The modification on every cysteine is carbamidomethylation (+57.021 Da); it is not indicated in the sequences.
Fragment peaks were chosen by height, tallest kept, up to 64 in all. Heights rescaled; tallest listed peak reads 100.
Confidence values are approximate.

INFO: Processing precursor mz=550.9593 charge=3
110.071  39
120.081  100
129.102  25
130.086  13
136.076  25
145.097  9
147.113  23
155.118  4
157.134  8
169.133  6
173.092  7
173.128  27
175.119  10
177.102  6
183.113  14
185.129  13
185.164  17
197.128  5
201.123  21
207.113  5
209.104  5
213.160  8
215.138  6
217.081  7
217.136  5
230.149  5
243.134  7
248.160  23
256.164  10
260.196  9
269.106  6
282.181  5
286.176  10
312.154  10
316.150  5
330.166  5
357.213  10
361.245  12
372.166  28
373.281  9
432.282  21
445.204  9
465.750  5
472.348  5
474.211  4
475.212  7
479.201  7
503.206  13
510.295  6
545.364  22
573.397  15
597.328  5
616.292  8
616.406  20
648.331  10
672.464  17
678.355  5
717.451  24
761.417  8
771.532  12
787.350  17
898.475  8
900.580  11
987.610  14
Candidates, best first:
- YAHMINGFTALALTK (0.99)
PTMs: none; Formula: C76H119N19O20S; Mass error: -2.3 ppm; Protein match: Adenylosuccinate synthetase isozyme 2 (Adss2, P46664); Protein positions: 348-362; Species: Mus musculus; Order not shown by the fragments: Y1-H3, N6-G7
Identified fragments: {"147.113": "y1", "248.160": "y2", "361.245": "y3", "432.282": "y4", "545.364": "y5", "616.406": "y6", "717.451": "y7", "372.166": "b3", "503.206": "b4", "616.292": "b5", "787.350": "b7", "129.102": "y1-18", "130.086": "y1-17", "230.149": "y2-18", "207.113": "a2", "475.212": "a4", "145.097": "internal TA-28", "157.134": "internal AL-28", "173.092": "internal TA", "185.129": "internal AL", "197.128": "internal LT-18", "209.104": "internal AH", "215.138": "internal LT", "256.164": "internal ALA", "269.106": "internal HM", "286.176": "internal TAL", "357.213": "internal TALA", "110.071": "immonium H", "120.081": "immonium F", "136.076": "immonium Y"}
Likely interfering peptide: LSEVVTVILK (2+), giving b2 201.123, y2 260.196, b3 330.166, y3 373.281, y4 472.348, y5 573.397, y6 672.464, y7 771.532, y8 900.580, y9 987.610

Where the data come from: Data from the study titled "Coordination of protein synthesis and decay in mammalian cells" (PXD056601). The sample was taken from Mus musculus. The digestion used trypsin. MS instrument: Orbitrap Exploris 480 | fragmentation: HCD.